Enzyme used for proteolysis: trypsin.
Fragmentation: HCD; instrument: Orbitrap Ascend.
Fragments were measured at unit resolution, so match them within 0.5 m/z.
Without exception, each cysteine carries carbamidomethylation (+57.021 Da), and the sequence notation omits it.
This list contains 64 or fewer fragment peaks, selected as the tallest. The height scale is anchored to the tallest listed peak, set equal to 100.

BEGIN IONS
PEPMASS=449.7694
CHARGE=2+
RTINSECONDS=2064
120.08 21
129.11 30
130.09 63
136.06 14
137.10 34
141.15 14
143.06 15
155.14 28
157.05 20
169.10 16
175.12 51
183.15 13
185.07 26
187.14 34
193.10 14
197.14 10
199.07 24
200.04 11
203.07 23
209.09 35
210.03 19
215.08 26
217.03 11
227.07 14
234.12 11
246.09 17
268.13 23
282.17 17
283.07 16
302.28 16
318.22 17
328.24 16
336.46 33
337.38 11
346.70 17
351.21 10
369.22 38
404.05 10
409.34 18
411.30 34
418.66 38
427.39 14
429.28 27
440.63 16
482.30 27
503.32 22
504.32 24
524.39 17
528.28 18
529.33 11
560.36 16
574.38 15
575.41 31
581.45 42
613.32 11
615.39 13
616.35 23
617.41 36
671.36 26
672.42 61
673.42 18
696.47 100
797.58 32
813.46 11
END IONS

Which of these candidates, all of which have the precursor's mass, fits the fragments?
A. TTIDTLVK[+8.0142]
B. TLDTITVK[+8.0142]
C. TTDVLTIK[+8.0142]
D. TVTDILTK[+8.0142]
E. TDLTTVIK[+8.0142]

TTDVLTIK[+8.0142] (C). How many b and y ions match? 4 for A, 3 for B, 9 for C, 5 for D and 4 for E.

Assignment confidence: 0.99
Labelled peaks: 137.10: y1-H2O, 155.14: y1, 175.12: a2, 185.07: b2-H2O, 203.07: b2, 268.13: y2, 318.22: b3, 351.21: y3-H2O, 369.22: y3, 482.30: y4, 581.45: y5, 613.32: b6-H2O, 696.47: y6, 797.58: y7